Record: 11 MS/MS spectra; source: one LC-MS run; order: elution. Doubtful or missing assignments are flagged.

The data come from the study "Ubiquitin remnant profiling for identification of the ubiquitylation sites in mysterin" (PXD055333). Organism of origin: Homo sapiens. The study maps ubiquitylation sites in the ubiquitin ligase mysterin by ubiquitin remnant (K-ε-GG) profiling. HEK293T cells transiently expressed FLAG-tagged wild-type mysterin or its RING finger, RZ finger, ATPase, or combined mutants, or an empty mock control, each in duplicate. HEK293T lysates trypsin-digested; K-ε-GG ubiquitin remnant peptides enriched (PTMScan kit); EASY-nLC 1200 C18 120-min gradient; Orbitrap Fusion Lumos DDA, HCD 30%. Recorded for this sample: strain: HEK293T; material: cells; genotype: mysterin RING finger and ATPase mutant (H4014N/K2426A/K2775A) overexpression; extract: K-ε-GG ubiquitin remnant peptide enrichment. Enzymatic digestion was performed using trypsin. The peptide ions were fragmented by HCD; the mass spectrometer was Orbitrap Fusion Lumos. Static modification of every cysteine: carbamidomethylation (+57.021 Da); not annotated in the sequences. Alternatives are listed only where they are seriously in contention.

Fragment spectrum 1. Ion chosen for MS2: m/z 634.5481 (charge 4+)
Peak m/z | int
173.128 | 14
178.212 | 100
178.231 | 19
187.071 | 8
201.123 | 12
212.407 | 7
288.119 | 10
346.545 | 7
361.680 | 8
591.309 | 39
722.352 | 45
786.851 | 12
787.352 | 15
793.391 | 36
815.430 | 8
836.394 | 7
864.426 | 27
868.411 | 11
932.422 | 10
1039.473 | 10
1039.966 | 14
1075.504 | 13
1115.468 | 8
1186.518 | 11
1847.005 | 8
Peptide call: VTGEADVEFATHEDAVAAMSK(gg)DK (confidence 90%)
Formula: C106H167N29O41S; Calculated monoisotopic mass: 2534.1595 Da; Mass error: +1.5 ppm; Bond coverage: 8 of 22
Interpreted peaks: 591.309 [y4], 722.352 [y5], 361.680 [y5^2+], 793.391 [y6], 864.426 [y7], 932.422 [y16^2+], 1039.473 [y18^2+], 201.123 [b2], 786.851 [b15^2+], 836.394 [b16^2+], 1186.518 [b22-NH3^2+], 173.128 [a2], 187.071 [internal GE], 288.119 [internal TGE], 787.352 [b15^2+ isotope], 1039.966 [y18^2+ isotope]

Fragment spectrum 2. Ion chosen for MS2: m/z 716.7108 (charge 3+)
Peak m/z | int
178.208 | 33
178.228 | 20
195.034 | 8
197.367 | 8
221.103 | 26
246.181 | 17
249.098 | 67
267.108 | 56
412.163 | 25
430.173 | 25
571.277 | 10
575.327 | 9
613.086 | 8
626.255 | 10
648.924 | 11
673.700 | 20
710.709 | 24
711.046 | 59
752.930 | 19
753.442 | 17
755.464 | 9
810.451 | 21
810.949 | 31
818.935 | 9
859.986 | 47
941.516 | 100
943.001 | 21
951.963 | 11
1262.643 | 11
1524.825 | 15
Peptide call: EHYVDLK(gg)DRPFFAGLVK (confidence 90%)
Formula: C100H150N26O27; Calculated monoisotopic mass: 2147.1164 Da; Mass error: -2.7 ppm; Bond coverage: 7 of 16
Interpreted peaks: 246.181 [y2], 575.327 [y10^2+], 752.930 [y12^2+], 810.451 [y13^2+], 859.986 [y14^2+], 941.516 [y15^2+], 673.700 [y16^3+], 267.108 [b2], 430.173 [b3], 951.963 [b15^2+], 249.098 [b2-H2O], 412.163 [b3-H2O], 626.255 [b5-H2O], 710.709 [precursor-H2O^3+], 711.046 [precursor-NH3^3+], 810.949 [y13^2+ isotope]

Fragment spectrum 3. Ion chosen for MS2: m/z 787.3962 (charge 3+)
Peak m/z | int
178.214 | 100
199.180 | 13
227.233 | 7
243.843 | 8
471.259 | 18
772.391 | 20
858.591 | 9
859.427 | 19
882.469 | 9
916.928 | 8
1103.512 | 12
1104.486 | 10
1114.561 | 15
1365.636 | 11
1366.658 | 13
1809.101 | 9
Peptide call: DLK(gg)PSNILYVDESGNPESIR (confidence 90%)
Formula: C101H162N28O37; Calculated monoisotopic mass: 2359.1656 Da; Mass error: +0.5 ppm; Bond coverage: 6 of 19
Interpreted peaks: 772.391 [y7], 859.427 [y8], 1103.512 [y10], 1365.636 [y12], 471.259 [b3], 882.469 [b7], 1114.561 [y19-NH3^2+]

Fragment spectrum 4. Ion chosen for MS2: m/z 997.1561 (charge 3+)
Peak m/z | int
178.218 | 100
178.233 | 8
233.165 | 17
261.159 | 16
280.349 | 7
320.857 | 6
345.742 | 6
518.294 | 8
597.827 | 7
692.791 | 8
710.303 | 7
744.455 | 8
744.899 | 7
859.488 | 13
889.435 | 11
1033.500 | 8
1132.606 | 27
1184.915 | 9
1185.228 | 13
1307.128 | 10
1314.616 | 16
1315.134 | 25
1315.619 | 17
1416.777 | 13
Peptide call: FLTPCYHPNVDTQGNICLDILK(gg)EK (confidence 90%)
Formula: C131H205N35O41S2; Calculated monoisotopic mass: 2988.4474 Da; Mass error: -0.3 ppm; Bond coverage: 7 of 23
Interpreted peaks: 518.294 [y3], 744.455 [y5], 859.488 [y6], 1132.606 [y8], 1416.777 [y11], 1314.616 [y21^2+], 261.159 [b2], 233.165 [a2]

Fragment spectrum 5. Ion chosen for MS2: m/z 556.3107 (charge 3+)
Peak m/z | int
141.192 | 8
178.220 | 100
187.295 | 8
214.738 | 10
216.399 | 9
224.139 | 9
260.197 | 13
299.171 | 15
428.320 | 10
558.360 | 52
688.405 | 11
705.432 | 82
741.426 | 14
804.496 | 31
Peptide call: AGYSLEK(gg)VFGIQLK (confidence 90%)
Formula: C77H123N19O22; Calculated monoisotopic mass: 1665.9090 Da; Mass error: +0.8 ppm; Bond coverage: 5 of 13
Interpreted peaks: 260.197 [y2], 558.360 [y5], 705.432 [y6], 804.496 [y7], 688.405 [y11^2+], 299.171 [internal GIQ]

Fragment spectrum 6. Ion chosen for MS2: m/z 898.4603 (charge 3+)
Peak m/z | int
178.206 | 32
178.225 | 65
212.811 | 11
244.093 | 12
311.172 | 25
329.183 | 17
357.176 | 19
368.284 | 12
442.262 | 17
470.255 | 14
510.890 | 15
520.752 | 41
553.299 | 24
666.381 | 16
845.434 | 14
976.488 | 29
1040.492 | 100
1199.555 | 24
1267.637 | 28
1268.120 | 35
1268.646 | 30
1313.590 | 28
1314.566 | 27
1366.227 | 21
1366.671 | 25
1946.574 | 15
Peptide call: EGGLLTLAGAK(gg)AALDGTPGM(ox)IGYGMAK (confidence 35%); alternatively EGGLLTLAGAK(gg)AALDGTPGMIGYGM(ox)AK (confidence 25%)
The site of the modification is ambiguous.
Interpreted peaks for the leading candidate: 1040.492 [y10], 520.752 [y10^2+], 1313.590 [y13], 244.093 [b3], 357.176 [b4], 470.255 [b5], 976.488 [y10-CH4SO], 553.299 [b6-H2O], 666.381 [b7-H2O], 329.183 [a4]

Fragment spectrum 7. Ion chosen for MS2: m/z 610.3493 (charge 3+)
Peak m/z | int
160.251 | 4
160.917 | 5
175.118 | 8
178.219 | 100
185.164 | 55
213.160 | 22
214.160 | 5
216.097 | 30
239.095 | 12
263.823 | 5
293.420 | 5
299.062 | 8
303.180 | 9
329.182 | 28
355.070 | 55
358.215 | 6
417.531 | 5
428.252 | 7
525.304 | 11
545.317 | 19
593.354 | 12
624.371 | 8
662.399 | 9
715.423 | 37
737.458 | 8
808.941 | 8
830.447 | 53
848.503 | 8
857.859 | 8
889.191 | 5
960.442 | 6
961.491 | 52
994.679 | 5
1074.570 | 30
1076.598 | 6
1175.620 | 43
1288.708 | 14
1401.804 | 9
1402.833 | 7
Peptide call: IVSQLLTLMDGLK(gg)QR (confidence 99%)
Formula: C79H141N23O24S; Calculated monoisotopic mass: 1828.0241 Da; Mass error: +1.1 ppm; Bond coverage: 11 of 14
Interpreted peaks: 175.118 [y1], 303.180 [y2], 545.317 [y3], 715.423 [y5], 358.215 [y5^2+], 830.447 [y6], 961.491 [y7], 1074.570 [y8], 1175.620 [y9], 1288.708 [y10], 1401.804 [y11], 808.941 [y13^2+], 213.160 [b2], 428.252 [b4], 737.458 [b7-H2O], 185.164 [a2], 216.097 [internal SQ], 329.182 [internal SQL]

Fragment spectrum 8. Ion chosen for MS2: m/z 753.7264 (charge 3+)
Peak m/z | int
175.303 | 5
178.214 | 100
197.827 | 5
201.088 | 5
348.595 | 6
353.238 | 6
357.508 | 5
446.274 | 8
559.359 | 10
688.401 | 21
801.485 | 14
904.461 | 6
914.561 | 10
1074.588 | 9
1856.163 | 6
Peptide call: EAIK(gg)GVGTDEACLIEILASR (confidence 90%)
Formula: C95H163N27O34S; Calculated monoisotopic mass: 2258.1576 Da; Mass error: -0.1 ppm; Bond coverage: 6 of 19
Interpreted peaks: 446.274 [y4], 559.359 [y5], 688.401 [y6], 801.485 [y7], 914.561 [y8], 201.088 [b2]

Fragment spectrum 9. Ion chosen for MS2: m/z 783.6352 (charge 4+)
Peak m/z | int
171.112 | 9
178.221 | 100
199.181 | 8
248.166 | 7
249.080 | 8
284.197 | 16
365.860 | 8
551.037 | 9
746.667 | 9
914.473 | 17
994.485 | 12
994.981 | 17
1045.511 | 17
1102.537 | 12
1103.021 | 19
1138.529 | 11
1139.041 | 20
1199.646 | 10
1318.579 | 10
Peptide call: VAILVDDMADTCGTICHAADK(gg)LLSAGATK (confidence 55%); alternatively VAILVDDMADTCGTICHAADKLLSAGATK(gg) (confidence 5%)
The site of the modification is ambiguous.
Interpreted peaks for the leading candidate: 914.473 [y17^2+], 994.485 [y18^2+], 1318.579 [y24^2+], 171.112 [b2], 284.197 [b3], 994.981 [y18^2+ isotope]

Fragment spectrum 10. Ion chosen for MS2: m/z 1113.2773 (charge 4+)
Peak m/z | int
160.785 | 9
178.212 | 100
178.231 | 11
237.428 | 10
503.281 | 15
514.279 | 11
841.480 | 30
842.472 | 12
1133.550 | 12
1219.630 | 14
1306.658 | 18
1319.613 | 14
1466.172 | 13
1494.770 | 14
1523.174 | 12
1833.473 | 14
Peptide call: TNPK(gg)GTISVGVDATDLFDRYDEEYEDVSGSSFPQIEINK (confidence 60%)
Interpreted peaks: 503.281 [y4], 841.480 [y7], 1219.630 [y11], 1306.658 [y12], 1319.613 [b23^2+], 1523.174 [b26^2+]

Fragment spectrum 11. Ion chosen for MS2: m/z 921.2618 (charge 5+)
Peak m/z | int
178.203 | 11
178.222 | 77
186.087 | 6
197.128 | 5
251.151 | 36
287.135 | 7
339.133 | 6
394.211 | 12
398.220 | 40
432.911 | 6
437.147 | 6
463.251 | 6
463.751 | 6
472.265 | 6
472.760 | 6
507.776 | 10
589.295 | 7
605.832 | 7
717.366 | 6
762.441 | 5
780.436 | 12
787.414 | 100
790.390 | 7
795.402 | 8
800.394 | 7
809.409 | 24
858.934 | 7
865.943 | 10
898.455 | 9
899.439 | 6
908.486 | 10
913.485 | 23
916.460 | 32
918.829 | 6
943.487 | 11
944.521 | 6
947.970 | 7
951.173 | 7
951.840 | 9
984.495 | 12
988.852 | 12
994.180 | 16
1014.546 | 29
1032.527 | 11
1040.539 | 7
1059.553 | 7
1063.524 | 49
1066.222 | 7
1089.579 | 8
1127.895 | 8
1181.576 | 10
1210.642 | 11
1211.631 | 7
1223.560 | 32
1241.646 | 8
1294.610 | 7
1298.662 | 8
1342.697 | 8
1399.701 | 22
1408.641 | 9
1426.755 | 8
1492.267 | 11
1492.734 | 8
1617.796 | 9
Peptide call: IHFPLATYAPVISAEK(gg)AYHEQLSVAEITNACFEPANQMVK (confidence 90%)
Formula: C207H317N53O62S2; Calculated monoisotopic mass: 4601.2723 Da; Mass error: +0.1 ppm; Bond coverage: 13 of 39
Interpreted peaks: 787.414 [y7], 394.211 [y7^2+], 916.460 [y8], 1063.524 [y9], 1223.560 [y10], 1294.610 [y11], 1408.641 [y12], 251.151 [b2], 398.220 [b3], 780.436 [b7], 1014.546 [b9], 507.776 [b9^2+], 605.832 [b11^2+], 951.173 [b25^3+], 994.180 [b26^3+], 898.455 [y8-H2O], 899.439 [y8-NH3], 1181.576 [y21-NH3^2+], 762.441 [b7-H2O], 463.251 [b8-H2O^2+], 186.087 [internal NA], 197.128 [internal PV], 287.135 [internal TNA], 437.147 [internal CFE], 463.751 [b8-H2O^2+ isotope]